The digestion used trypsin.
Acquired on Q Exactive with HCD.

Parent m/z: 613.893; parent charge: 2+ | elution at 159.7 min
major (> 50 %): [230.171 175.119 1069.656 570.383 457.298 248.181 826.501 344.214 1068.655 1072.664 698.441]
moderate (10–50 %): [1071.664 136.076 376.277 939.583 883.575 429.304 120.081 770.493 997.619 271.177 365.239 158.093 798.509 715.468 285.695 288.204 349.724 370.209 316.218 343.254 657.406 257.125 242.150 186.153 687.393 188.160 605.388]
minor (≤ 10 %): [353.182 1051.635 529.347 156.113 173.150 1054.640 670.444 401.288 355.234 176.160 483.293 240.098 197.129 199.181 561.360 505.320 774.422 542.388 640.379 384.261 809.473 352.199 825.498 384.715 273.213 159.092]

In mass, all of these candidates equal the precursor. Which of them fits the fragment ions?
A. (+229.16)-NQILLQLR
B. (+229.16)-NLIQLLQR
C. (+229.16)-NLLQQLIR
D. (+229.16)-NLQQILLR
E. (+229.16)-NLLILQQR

The answer is C. b and y ions matched in the spectrum: 7 for A, 9 for B, 13 for C, 9 for D and 7 for E.

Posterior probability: 99%
Ion assignments: 175.12 = y(1), 288.20 = y(2), 401.29 = y(3), 529.35 = y(4), 657.41 = y(5), 770.49 = y(6), 883.58 = y(7), 344.21 = b(1), 457.30 = b(2), 570.38 = b(3), 698.44 = b(4), 826.50 = b(5), 939.58 = b(6), 158.09 = y(1)-17, 271.18 = y(2)-17, 384.26 = y(3)-17, 640.38 = y(5)-17, 809.47 = b(5)-17, 316.22 = a(1), 429.30 = a(2), 542.39 = a(3), 670.44 = a(4), 798.51 = a(5), 242.15 = int(LQ), 257.13 = int(QQ), 355.23 = int(LLQ), 370.21 = int(LQQ), 483.29 = int(LLQQ), 230.17 = intact tag